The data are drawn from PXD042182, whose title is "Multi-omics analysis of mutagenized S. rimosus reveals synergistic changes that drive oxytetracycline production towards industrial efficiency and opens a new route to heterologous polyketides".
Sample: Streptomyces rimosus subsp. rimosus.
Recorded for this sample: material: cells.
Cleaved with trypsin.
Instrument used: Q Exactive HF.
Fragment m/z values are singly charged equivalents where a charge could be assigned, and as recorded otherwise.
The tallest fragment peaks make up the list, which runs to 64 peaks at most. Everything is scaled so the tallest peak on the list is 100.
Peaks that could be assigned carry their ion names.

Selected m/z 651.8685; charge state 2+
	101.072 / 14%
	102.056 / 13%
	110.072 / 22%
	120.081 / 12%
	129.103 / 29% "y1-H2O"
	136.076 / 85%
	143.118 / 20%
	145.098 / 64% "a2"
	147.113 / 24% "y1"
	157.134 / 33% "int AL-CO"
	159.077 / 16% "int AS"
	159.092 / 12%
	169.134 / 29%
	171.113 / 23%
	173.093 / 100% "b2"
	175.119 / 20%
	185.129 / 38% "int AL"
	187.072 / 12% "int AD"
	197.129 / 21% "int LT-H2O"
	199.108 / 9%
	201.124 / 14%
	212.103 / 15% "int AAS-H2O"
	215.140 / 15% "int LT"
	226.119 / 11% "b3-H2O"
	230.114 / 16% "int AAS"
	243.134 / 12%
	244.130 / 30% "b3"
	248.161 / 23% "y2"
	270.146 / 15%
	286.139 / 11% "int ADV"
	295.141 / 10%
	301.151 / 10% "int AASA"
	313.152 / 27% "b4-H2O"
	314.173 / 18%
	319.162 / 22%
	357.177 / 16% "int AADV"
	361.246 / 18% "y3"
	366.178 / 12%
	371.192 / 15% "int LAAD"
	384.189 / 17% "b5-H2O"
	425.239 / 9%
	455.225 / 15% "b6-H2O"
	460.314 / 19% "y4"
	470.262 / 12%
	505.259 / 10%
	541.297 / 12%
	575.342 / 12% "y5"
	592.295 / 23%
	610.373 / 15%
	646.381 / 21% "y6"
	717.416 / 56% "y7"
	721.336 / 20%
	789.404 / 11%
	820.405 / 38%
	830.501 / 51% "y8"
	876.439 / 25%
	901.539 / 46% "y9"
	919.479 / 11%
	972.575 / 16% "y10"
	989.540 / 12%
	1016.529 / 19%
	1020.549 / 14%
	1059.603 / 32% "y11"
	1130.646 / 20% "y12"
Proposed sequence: TAASAALAADVLTK [0.99]
Modifications: none
Molecular formula: C56H99N15O20
Bond coverage: 12 of 13
From protein: Alanine dehydrogenase (SRIMR7_40020, A0ABY3ZE18)
Position in protein: 122-135
Organism: Streptomyces rimosus